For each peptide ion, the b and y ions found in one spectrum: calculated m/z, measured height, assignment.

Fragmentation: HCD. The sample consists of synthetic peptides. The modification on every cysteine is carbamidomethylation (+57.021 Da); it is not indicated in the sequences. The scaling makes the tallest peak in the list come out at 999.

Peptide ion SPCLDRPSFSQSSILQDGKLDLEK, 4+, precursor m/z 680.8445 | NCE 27
147.11 250 y1
185.09 375 b2
276.16 83 y2
345.12 166 b3
389.24 250 y3
401.74 166 y7^2
458.21 83 b4
459.25 83 y8^2
504.27 83 y4
523.28 125 y9^2
530.75 83 b9^2
574.26 42 b10^2
579.82 250 y10^2
617.35 125 y5
636.36 125 y11^2
638.29 166 b11^2
679.88 166 y12^2
716.71 125 y19^3
723.40 416 y13^2
725.33 83 b13^2
729.33 125 b6
755.06 375 y20^3
781.87 83 b14^2
787.43 125 y14^2
792.75 583 y21^3
802.47 166 y7
830.94 166 y15^2
846.10 999 y22^3
878.45 83 y23^3
904.48 42 y16^2
913.42 42 b8
917.49 333 y8
947.99 42 y17^2
996.52 42 y18^2
1045.55 208 y9
1060.49 42 b9
1158.64 166 y10

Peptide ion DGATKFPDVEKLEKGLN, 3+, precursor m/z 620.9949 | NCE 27
133.06 30 y1
173.06 20 b2
244.09 20 b3
345.14 10 b4
401.25 20 y7^2
515.30 50 y9^2
560.30 20 y5
620.30 20 b6
621.34 999 y11^2
673.39 30 y6
694.87 30 y12^2
758.92 20 y13^2
801.48 10 y7
809.45 20 y14^2
832.38 20 b8
864.96 20 b16^2

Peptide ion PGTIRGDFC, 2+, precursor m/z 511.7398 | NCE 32
155.08 140 b2
179.05 899 y1
256.13 80 b3
326.12 160 y2
349.19 280 b7^2
422.72 70 b8^2
525.31 40 b5
654.27 90 y5
697.36 420 b7
767.35 150 y6
844.43 270 b8
868.40 270 y7
925.42 999 y8

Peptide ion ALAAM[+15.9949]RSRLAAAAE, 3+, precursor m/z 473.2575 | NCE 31
148.06 719 y1
185.13 80 b2
219.10 180 y2
256.17 10 b3
437.24 10 b8^2
472.77 50 y9^2
529.30 40 b10^2
564.82 270 b11^2
581.80 40 y11^2
600.34 999 b12^2
617.32 480 y12^2
635.86 749 b13^2
673.86 40 y13^2

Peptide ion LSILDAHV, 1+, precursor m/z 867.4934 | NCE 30
201.12 70 b2
255.15 999 y2
314.21 80 b3
326.18 400 y3
427.29 30 b4
441.21 270 y4
542.32 70 b5
554.29 200 y5
613.36 80 b6
667.38 70 y6
750.41 340 b7
754.41 30 y7

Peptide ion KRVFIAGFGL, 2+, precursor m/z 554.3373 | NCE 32
132.10 370 y1
189.12 849 y2
285.20 60 b2
322.72 20 b5^2
336.19 170 y3
358.23 10 b6^2
384.27 30 b3
386.75 90 b7^2
393.21 50 y4
460.28 140 b8^2
464.25 60 y5
488.79 120 b9^2
531.34 190 b4
577.33 10 y6
644.42 320 b5
715.46 490 b6
772.48 999 b7
919.55 649 b8
976.57 400 b9
979.57 40 y9

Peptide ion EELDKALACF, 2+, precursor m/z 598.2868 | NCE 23
166.09 589 y1
259.09 320 b2
326.12 999 y2
372.18 40 b3
397.15 430 y3
435.73 40 b8^2
469.24 60 y8^2
487.20 30 b4
510.24 70 y4
515.75 210 b9^2
581.28 60 y5
615.30 30 b5
686.34 50 b6
709.37 120 y6
799.42 250 b7
824.40 320 y7
870.46 330 b8
937.48 430 y8
1030.49 170 b9
1066.52 10 y9